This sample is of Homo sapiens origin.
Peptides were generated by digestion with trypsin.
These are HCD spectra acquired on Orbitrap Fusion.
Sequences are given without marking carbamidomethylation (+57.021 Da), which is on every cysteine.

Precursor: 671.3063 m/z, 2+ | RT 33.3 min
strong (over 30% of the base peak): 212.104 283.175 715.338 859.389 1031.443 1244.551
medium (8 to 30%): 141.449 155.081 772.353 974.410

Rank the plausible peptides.
PGGVGDSGPGEEQR (confidence 99%)

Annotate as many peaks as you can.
[(155.081, "b2"), (212.104, "b3"), (715.338, "y6"), (772.353, "y7"), (859.389, "y8"), (974.410, "y9"), (1031.443, "y10"), (1244.551, "y13")]

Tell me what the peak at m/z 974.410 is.
m/z 974.410 = y9; the last 9 residues (DSGPGEEQR), charge 1+.

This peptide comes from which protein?
Sestrin-2 (SESN2, P58004), residues 20 to 33.